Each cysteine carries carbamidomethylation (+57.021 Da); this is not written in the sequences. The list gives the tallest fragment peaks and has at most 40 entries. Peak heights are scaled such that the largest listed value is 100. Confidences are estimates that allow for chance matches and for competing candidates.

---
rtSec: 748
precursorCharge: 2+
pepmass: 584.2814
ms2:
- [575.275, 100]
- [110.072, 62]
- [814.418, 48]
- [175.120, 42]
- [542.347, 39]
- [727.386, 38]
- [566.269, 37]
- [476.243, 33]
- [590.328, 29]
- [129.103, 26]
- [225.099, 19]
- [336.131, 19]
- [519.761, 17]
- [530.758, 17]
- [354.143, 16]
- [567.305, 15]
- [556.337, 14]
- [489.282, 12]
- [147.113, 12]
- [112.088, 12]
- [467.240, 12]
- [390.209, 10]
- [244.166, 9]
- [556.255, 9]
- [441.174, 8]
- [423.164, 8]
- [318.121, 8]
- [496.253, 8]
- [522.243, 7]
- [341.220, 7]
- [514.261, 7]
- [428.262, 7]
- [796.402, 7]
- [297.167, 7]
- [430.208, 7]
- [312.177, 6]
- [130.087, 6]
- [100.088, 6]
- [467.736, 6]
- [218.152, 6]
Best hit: ESHSHTVTNR (confidence 99%)
Chemical formula: C46H74N18O18
Backbone bonds with an ion: 8 of 9
Marked peaks:
110.072,imm H
112.088,imm R-NH3
175.120,y1+
225.099,internal SH
336.131,b3-H2O+
354.143,b3+
390.209,y3+
423.164,b4-H2O+
441.174,b4+
467.240,y8-H2O++
467.736,y8-NH3++
476.243,y8++
489.282,y4+
519.761,y9++
575.275,precursor-H2O++
590.328,y5+
727.386,y6+
796.402,y7-H2O+
814.418,y7+

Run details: The sample comes from Homo sapiens. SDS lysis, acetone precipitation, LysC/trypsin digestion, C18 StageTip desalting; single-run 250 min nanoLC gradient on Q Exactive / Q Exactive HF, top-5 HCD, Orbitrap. Sample details: material: cell line; clinical group: cervical cancer; strain: ME180C13. Protease used: trypsin. Fragmented by HCD.